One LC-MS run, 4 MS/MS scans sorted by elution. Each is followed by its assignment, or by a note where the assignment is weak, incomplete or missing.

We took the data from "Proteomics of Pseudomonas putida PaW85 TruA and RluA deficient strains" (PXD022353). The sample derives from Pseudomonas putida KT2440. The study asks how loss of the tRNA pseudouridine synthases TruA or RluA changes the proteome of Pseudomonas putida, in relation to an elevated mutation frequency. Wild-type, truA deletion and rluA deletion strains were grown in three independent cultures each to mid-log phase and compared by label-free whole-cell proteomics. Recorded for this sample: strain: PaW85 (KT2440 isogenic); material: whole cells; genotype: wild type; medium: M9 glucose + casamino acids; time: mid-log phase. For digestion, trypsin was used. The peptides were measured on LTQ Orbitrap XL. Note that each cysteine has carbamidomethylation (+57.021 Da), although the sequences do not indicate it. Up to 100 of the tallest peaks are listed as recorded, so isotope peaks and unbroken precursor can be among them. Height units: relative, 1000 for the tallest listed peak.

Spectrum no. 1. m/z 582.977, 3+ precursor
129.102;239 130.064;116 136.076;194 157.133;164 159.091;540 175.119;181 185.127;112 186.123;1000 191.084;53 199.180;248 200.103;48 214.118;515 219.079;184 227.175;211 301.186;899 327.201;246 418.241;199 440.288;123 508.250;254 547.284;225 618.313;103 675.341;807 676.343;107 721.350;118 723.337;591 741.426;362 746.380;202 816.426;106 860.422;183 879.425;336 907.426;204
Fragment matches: y1 +R 175.119, y4 +TAA 418.241, y5 +E 547.284, y6 +A 618.313, y7 +G 675.341, y8 +A 746.380, y9 +N 860.422, b2 +NV 214.118, b3 +I 327.201, b4 +L 440.288, a2 186.123, IL-CO internal 199.180, AGA internal 200.103, IL internal 227.175, y7 iso1 676.343
Assignment: NVILIMTTNAGAETAAR picked at isotope +1
ID confidence: 99%
Intensity explained: 50%
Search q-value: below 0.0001
Measured neutral mass: 1745.909 Da (M+1 peak)

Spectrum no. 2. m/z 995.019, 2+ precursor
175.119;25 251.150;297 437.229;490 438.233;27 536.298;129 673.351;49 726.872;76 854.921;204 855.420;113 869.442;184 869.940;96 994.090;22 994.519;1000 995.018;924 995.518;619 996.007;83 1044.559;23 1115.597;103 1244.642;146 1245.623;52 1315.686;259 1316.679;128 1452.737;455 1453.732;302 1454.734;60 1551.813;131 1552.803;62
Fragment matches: y1 +R 175.119, y10 1044.559, y11 +A 1115.597, y12 +E 1244.642, y13 +A 1315.686, y14 +H 1452.737, y14++ 726.872, y15 +V 1551.813, y16++ +W 869.442, b2 +LH 251.150, b3 +W 437.229, b4 +V 536.298, b5 +H 673.351, parent++ 994.519, b3 iso1 438.233, y16++ iso1 869.940, parent++ iso1 995.018, parent++ iso2 995.518, y13 iso1 1316.679, y14 iso1 1453.732, y14 iso2 1454.734, y15 iso1 1552.803
Assignment: LHWVHAEACAAAAALLQR picked at isotope +1
ID confidence: 90%
Intensity explained: 92%
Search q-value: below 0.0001
Measured neutral mass: 1988.023 Da (M+1 peak)

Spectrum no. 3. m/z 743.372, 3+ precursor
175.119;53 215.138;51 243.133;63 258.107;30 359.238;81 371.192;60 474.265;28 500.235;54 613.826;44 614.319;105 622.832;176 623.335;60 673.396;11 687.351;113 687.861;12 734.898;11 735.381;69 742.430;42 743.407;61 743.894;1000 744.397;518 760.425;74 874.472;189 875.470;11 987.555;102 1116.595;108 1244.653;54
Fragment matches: nothing assigned
Assignment: not identified
Measured neutral mass: 2227.094 Da

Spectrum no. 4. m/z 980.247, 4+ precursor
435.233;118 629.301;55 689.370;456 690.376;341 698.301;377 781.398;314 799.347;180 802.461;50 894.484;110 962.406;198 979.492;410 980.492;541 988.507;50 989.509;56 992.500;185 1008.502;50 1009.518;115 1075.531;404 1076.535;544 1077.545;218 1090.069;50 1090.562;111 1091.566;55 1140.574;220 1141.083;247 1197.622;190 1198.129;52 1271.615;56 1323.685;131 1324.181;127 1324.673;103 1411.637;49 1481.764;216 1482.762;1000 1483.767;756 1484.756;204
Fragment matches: y5 698.301, y6 +T 799.347, y7 +Y 962.406, y10 +PVL 1271.615, y12 +PL 1481.764, y19++ 1090.069, y20++ +T 1140.574, y27+++ 1008.502, b8 781.398, b9 +I 894.484, b10 +D 1009.518, b14 1411.637, b26++ 1323.685, y19++ iso1 1090.562, y20++ iso1 1141.083, b26++ iso1 1324.181, b26++ iso2 1324.673, y12 iso1 1482.762, y12 iso2 1483.767
Assignment: HVTMVGGVIDEESGLLTYAVGGHLPLPVLYTPEHCR picked at isotope +1
ID confidence: 90%
Intensity explained: 53%
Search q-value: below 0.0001
Measured neutral mass: 3916.959 Da (M+1 peak)